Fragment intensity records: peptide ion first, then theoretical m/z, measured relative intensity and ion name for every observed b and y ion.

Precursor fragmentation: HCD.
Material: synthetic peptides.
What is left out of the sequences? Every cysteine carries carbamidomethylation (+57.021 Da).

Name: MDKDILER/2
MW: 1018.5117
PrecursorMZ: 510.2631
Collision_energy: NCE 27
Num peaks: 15
175.119 34 y1
247.075 13 b2
304.162 9 y2
375.170 5 b3
387.229 94 y6 2+
417.246 32 y3
444.743 64 y7 2+
490.197 21 b4
530.330 45 y4
603.281 9 b5
645.357 100 y5
716.365 3 b6
773.452 40 y6
845.407 8 b7
888.479 53 y7

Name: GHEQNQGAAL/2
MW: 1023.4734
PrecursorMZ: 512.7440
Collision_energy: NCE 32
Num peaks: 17
132.102 83 y1
195.088 18 b2
203.139 100 y2
274.176 2 y3
283.620 9 b5 2+
324.130 17 b3
331.198 1 y4
347.649 22 b6 2+
376.160 49 b7 2+
411.678 11 b8 2+
447.197 2 b9 2+
452.189 22 b4
566.232 20 b5
694.290 28 b6
751.312 67 b7
822.349 86 b8
893.386 33 b9

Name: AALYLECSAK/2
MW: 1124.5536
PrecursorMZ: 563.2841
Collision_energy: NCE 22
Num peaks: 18
143.081 21 b2
147.113 3 y1
218.150 2 y2
256.166 52 b3
305.182 4 y3
419.229 20 b4
435.705 10 y7 2+
465.213 11 y4
492.247 73 y8 2+
527.766 6 y9 2+
532.313 10 b5
594.255 44 y5
661.356 3 b6
707.339 89 y6
821.386 1 b7
870.403 100 y7
983.487 28 y8
1054.524 2 y9

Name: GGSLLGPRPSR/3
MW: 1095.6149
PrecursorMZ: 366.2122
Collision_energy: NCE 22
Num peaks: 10
115.050 6 b2
202.082 4 b3
306.682 4 y5 2+
315.166 2 b4
335.193 53 y6 2+
359.204 1 y3
391.735 100 y7 2+
448.277 33 y8 2+
491.793 50 y9 2+
520.304 3 y10 2+

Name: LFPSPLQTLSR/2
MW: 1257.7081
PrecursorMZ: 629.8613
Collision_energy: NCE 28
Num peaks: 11
261.160 10 b2
407.743 45 y7 2+
451.259 7 y8 2+
476.283 3 y4
499.785 100 y9 2+
573.319 7 y10 2+
604.341 6 y5
717.425 3 y6
814.478 30 y7
901.510 8 y8
998.563 37 y9

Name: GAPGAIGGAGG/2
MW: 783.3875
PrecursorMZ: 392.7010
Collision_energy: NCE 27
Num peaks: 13
129.066 23 b2
133.061 100 y2
204.098 24 y3
226.119 37 b3
283.140 12 b4
318.141 40 y5
354.177 30 b5
431.225 16 y6
467.261 18 b6
524.283 26 b7
581.304 23 b8
652.341 7 b9
656.336 11 y9

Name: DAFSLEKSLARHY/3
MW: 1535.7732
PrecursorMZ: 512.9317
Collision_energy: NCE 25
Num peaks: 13
182.081 6 y1
187.071 21 b2
334.140 6 b3
421.172 2 b4
437.748 4 y7 2+
502.270 8 y8 2+
546.278 8 y4
558.812 15 y9 2+
602.328 77 y10 2+
675.862 100 y11 2+
678.357 6 b12 2+
711.380 2 y12 2+
746.394 2 y6

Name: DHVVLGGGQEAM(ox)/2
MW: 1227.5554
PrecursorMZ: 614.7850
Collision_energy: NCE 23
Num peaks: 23
166.053 100 y1
237.090 69 y2
253.093 10 b2
352.162 19 b3
366.133 12 y3
432.222 6 b9 2+
451.230 39 b4
494.192 4 y4
496.743 40 b10 2+
532.262 24 b11 2+
551.213 6 y5
564.314 39 b5
608.234 6 y6
621.336 13 b6
665.256 27 y7
678.357 10 b7
735.378 8 b8
778.340 20 y8
863.437 22 b9
877.408 4 y9
976.477 2 y10
992.480 42 b10
1063.517 55 b11

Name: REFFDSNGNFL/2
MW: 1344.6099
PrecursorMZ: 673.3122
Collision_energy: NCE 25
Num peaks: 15
132.102 7 y1
279.170 41 y2
286.151 5 b2
393.213 2 y3
433.219 14 b3
477.209 12 b8 2+
534.231 14 b9 2+
580.288 23 b4
607.765 93 b10 2+
695.315 25 b5
782.347 14 b6
896.390 23 b7
953.411 18 b8
1067.454 100 b9
1214.522 10 b10

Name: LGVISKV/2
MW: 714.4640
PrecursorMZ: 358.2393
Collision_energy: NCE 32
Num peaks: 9
118.086 6 y1
171.113 37 b2
246.181 71 y2
270.181 34 b3
273.186 2 y5 2+
333.213 100 y3
446.297 49 y4
545.366 11 y5
602.387 47 y6

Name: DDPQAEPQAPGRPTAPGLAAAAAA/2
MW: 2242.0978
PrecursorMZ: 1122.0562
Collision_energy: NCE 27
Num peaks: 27
161.092 3 y2
232.129 2 y3
303.166 2 y4
328.114 2 b3
374.203 3 y5
445.241 2 y6
456.173 18 b4
527.210 53 b5
656.252 100 b6
712.399 20 y9
783.436 3 y10
794.434 17 y18 2+
881.364 6 b8
899.940 6 b18 2+
935.458 9 b19 2+
952.401 27 b9
970.977 15 b20 2+
981.536 4 y12
1006.495 21 b21 2+
1007.029 32 y22 2+
1042.014 24 b22 2+
1077.532 14 b23 2+
1262.576 6 b12
1291.712 36 y15
1362.749 6 y16
1531.714 4 b15
1587.860 16 y18

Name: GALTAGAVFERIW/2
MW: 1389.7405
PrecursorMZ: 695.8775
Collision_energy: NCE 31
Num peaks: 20
129.066 3 b2
205.097 8 y1
242.150 19 b3
318.181 4 y2
343.198 20 b4
414.235 9 b5
471.256 3 b6
474.282 11 y3
537.291 2 b11 2+
542.293 6 b7
603.325 12 y4
641.362 3 b8
750.393 51 y5
849.462 41 y6
920.499 21 y7
977.520 100 y8
1048.557 50 y9
1073.574 7 b11
1149.605 31 y10
1186.658 8 b12

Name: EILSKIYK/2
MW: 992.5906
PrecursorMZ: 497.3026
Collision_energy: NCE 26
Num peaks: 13
147.113 26 y1
243.134 35 b2
310.176 24 y2
319.697 4 y5 2+
356.218 1 b3
376.239 36 y6 2+
423.260 13 y3
432.781 13 y7 2+
551.355 17 y4
638.387 56 y5
684.429 4 b6
751.471 100 y6
847.492 7 b7